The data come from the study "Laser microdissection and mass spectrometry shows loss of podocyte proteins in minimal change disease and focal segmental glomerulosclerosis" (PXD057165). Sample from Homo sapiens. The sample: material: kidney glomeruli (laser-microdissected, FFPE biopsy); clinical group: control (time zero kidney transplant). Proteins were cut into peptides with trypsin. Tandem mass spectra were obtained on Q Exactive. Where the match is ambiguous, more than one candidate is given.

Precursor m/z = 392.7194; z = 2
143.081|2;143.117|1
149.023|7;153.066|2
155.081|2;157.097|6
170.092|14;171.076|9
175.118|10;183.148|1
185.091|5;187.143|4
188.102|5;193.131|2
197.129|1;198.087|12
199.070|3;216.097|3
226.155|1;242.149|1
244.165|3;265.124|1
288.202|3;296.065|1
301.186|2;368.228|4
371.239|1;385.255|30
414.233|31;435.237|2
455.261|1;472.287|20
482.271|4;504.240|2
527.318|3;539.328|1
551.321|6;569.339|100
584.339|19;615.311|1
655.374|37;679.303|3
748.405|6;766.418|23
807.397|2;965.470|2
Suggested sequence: QSPSPLR
Match probability: 98%
Alternative assignments: nothing close
PTMs: none
Intensity explained: 50%
Cleavages seen: 5 of 6
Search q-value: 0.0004
Measured neutral mass: 783.424 Da
Order not shown by the fragments: Q1-S2
Peak labels: 157.097 [int(SP-CO)] | 175.118 [y1+] | 185.091 [int(SP)] | 188.102 [a2+] | 198.087 [b2-H2O+] | 199.070 [b2-NH3+] | 216.097 [b2+] | 288.202 [y2+] | 368.228 [y3-NH3+] | 385.255 [y3+] | 455.261 [y4-NH3+] | 472.287 [y4+] | 569.339 [y5+]